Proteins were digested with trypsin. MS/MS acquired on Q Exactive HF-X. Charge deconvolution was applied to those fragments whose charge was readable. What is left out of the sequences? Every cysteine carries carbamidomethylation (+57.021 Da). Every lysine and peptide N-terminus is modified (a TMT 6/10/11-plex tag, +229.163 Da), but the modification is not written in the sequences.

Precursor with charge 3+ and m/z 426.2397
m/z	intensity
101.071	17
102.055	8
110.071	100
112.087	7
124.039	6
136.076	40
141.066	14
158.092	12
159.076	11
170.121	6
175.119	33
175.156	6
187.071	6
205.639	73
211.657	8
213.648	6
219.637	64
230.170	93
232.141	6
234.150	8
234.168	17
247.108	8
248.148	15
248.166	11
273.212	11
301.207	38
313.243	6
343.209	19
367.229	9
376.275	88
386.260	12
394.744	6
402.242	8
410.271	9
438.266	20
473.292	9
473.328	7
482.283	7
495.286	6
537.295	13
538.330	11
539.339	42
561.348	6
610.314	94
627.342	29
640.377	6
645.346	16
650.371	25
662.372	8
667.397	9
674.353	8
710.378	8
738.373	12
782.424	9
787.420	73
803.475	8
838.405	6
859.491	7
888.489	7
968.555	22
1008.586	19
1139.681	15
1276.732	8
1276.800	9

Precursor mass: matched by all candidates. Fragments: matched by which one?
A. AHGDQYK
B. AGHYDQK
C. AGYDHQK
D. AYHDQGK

Option A. Ion types: b and y; matched: 11 for A, 5 for B, 2 for C and 3 for D.

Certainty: 99%
Annotation:
imm. Q: 101.071
imm. H: 110.071
imm. Y: 136.076
b2^2: 219.637
intact tag: 230.170
b3^2: 248.148
a1: 273.212
b1: 301.207
y1: 376.275
a2: 410.271
b2: 438.266
b3: 495.286
y2: 539.339
b4: 610.314
y3-NH3: 650.371
y3: 667.397
a5: 710.378
b5: 738.373
y4: 782.424